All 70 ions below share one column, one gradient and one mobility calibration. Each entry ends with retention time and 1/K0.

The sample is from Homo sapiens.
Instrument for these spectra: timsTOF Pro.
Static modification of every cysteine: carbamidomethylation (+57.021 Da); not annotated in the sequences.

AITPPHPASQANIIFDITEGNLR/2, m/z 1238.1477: 80.3 min, 1/K0 1.329
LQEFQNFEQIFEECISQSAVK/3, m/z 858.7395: 100.6 min, 1/K0 1.038
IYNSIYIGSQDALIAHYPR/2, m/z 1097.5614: 67.4 min, 1/K0 1.328
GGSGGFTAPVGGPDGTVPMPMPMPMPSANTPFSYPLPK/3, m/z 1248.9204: 102.2 min, 1/K0 1.157
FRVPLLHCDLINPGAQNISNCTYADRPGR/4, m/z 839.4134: 64.5 min, 1/K0 1.064
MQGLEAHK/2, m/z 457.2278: 11.3 min, 1/K0 0.799
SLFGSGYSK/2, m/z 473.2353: 35.1 min, 1/K0 0.866
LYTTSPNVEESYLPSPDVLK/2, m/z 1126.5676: 75.1 min, 1/K0 1.254
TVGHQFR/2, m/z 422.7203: 3.8 min, 1/K0 0.801
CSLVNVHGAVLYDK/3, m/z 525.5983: 47.0 min, 1/K0 0.837
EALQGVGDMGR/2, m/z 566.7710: 36.9 min, 1/K0 0.896
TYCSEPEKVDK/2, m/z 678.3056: 18.1 min, 1/K0 0.978
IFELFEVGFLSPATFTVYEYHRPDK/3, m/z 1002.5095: 103.7 min, 1/K0 1.089
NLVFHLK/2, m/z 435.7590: 39.4 min, 1/K0 0.815
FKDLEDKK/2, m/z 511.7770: 4.9 min, 1/K0 0.852
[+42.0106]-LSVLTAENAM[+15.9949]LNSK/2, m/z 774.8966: 64.8 min, 1/K0 1.046
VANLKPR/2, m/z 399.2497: 4.6 min, 1/K0 0.798
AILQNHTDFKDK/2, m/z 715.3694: 24.5 min, 1/K0 1.018
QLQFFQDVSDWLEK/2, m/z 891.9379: 100.9 min, 1/K0 1.127
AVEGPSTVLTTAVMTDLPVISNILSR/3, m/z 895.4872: 111.9 min, 1/K0 1.114
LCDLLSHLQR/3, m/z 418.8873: 50.3 min, 1/K0 0.800
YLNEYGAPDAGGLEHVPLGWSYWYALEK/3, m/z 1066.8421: 95.3 min, 1/K0 1.087
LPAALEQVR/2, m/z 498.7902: 58.6 min, 1/K0 0.888
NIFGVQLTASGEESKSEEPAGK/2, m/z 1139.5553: 53.8 min, 1/K0 1.324
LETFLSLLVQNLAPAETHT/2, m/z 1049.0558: 110.0 min, 1/K0 1.219
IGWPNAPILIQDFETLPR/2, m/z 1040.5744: 103.4 min, 1/K0 1.240
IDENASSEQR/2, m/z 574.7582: 14.4 min, 1/K0 0.886
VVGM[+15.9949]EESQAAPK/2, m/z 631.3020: 20.7 min, 1/K0 0.927
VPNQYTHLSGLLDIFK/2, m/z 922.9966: 84.9 min, 1/K0 1.173
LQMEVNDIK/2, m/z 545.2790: 42.5 min, 1/K0 0.882
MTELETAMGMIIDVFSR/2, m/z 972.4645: 113.1 min, 1/K0 1.168
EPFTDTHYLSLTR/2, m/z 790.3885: 55.7 min, 1/K0 1.065
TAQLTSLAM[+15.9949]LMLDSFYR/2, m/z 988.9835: 108.0 min, 1/K0 1.168
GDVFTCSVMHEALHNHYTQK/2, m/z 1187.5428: 55.4 min, 1/K0 1.358
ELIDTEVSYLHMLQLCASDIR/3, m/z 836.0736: 98.2 min, 1/K0 0.968
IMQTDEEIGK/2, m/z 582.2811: 30.4 min, 1/K0 0.905
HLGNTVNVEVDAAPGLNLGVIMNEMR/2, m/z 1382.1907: 91.5 min, 1/K0 1.356
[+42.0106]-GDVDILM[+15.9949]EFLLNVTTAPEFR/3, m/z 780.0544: 104.0 min, 1/K0 0.897
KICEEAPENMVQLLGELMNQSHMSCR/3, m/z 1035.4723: 96.0 min, 1/K0 1.207
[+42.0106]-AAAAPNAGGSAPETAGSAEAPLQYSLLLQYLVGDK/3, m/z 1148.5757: 110.2 min, 1/K0 1.183
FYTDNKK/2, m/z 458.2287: 1.3 min, 1/K0 0.815
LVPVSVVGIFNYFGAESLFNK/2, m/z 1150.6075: 110.3 min, 1/K0 1.264
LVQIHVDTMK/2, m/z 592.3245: 40.0 min, 1/K0 0.925
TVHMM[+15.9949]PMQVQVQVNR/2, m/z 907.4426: 44.4 min, 1/K0 1.118
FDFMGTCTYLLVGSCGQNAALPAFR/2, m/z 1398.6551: 100.5 min, 1/K0 1.359
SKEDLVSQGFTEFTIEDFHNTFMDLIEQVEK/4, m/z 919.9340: 109.7 min, 1/K0 0.954
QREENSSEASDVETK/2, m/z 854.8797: 14.5 min, 1/K0 1.044
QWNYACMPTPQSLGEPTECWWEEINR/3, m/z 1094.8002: 97.0 min, 1/K0 1.074
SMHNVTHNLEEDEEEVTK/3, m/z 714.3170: 38.5 min, 1/K0 0.880
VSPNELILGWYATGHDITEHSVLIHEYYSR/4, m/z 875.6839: 91.6 min, 1/K0 1.082
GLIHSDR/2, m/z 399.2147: 4.5 min, 1/K0 0.790
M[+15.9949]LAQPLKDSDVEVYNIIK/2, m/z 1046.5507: 67.6 min, 1/K0 1.234
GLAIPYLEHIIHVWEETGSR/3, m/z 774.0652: 99.5 min, 1/K0 0.972
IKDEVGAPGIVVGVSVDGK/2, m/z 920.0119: 56.7 min, 1/K0 1.138
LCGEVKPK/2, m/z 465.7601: 8.9 min, 1/K0 0.834
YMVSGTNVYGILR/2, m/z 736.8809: 66.0 min, 1/K0 1.032
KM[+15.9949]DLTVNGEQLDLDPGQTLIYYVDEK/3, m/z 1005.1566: 86.6 min, 1/K0 1.062
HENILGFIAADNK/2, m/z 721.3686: 58.4 min, 1/K0 1.011
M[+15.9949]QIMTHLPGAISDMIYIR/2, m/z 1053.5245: 80.6 min, 1/K0 1.282
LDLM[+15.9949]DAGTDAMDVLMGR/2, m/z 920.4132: 95.1 min, 1/K0 1.137
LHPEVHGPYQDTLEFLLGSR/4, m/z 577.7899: 77.6 min, 1/K0 0.898
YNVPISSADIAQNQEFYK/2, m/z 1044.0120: 65.3 min, 1/K0 1.203
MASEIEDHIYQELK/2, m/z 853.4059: 58.3 min, 1/K0 1.141
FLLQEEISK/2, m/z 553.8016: 54.9 min, 1/K0 0.886
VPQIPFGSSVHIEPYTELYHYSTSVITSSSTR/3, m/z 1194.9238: 87.5 min, 1/K0 1.194
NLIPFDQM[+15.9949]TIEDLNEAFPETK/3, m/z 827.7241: 96.2 min, 1/K0 0.942
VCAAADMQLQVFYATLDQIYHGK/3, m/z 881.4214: 100.4 min, 1/K0 1.084
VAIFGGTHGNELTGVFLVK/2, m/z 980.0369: 77.4 min, 1/K0 1.247
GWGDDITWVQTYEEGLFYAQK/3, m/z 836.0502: 102.7 min, 1/K0 1.028
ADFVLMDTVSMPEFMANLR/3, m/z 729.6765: 104.9 min, 1/K0 0.980